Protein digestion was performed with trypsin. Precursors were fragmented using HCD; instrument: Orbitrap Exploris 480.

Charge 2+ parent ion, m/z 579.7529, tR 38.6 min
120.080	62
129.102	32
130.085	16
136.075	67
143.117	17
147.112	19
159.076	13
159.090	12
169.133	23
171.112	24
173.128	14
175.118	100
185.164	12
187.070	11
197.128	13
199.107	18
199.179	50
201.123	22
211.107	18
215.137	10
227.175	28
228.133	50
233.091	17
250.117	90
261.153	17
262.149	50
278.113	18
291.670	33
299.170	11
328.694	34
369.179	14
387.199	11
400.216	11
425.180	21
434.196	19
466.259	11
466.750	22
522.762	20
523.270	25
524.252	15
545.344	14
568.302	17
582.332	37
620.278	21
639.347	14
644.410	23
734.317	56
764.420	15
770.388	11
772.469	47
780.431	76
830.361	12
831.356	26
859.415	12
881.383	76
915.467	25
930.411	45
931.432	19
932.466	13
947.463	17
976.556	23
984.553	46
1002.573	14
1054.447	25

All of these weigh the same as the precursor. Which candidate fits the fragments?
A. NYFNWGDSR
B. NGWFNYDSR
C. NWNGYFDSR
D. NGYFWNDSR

Choose A, NYFNWGDSR. Matches (b and y ions) = 8 for A, 2 for B, 3 for C and 2 for D.

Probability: 99%
Interpreted peaks: 175.118 -> y1, 262.149 -> y2, 434.196 -> y4, 620.278 -> y5, 734.317 -> y6, 881.383 -> y7, 278.113 -> b2, 425.180 -> b3, 250.117 -> a2, 120.080 -> imm F, 136.075 -> imm Y, 159.090 -> imm W